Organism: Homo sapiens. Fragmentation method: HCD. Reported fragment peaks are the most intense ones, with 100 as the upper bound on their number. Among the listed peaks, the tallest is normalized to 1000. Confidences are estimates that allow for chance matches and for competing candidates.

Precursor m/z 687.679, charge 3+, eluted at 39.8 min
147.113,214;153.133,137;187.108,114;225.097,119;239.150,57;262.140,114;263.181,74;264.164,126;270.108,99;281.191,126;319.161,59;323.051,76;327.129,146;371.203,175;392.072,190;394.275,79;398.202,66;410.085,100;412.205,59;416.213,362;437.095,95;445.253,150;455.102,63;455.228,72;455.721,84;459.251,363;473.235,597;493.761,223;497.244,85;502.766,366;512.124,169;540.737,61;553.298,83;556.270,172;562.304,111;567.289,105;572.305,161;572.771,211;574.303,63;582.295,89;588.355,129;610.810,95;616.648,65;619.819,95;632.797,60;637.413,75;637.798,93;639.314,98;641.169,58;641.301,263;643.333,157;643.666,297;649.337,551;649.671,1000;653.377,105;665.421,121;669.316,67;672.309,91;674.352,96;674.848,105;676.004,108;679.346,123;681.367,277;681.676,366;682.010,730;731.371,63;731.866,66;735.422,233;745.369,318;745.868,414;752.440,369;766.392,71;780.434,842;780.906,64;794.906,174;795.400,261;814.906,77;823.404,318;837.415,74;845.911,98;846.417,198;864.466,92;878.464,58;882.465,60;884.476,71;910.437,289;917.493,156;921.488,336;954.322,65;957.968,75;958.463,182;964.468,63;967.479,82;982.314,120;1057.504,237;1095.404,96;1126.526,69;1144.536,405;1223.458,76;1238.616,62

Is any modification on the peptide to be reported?
No reportable modification.

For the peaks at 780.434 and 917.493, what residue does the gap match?
The spacing comes out at 137.059. That corresponds to histidine (H), residue mass 137.059.

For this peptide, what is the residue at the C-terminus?
Lysine, K.

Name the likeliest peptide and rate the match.
* DVRPGGVVHSFSHNVGPGDK 0.99

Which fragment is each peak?
y1 = 147.113, a2 = 187.108, int. HS = 225.097, y2 = 262.140, int. PGD = 270.108, y3 = 319.161, int. GPGD = 327.129, b3 = 371.203, y4-H2O = 398.202, y8(2+) = 412.205, y4 = 416.213, y5-H2O = 455.228, y9(2+) = 455.721, b9(2+) = 459.251, y5 = 473.235, b10-H2O(2+) = 493.761, b10(2+) = 502.766, b11-H2O(2+) = 567.289, y6 = 572.305, y11(2+) = 572.771, b6 = 582.295, b12-H2O(2+) = 610.810, b12(2+) = 619.819, y12(2+) = 641.301, y19(3+) = 649.337, y19(3+) M+1 = 649.671, y7-NH3 = 669.316, b13-H2O(2+) = 679.346, b7 = 681.367, precursor-H2O(3+) = 681.676, precursor-NH3(3+) = 682.010, y14-H2O(2+) = 731.371, y14-H2O(2+) M+1 = 731.866, b14(2+) = 745.369, b14(2+) M+1 = 745.868, a8 = 752.440, b8 = 780.434, b15(2+) = 794.906, b16-NH3(2+) = 814.906, y8 = 823.404, y17(2+) = 845.911, y17(2+) M+1 = 846.417, y9 = 910.437, b9 = 917.493, b19(2+) = 957.968, y10 = 1057.504, y11-H2O = 1126.526, y11 = 1144.536, b12 = 1238.616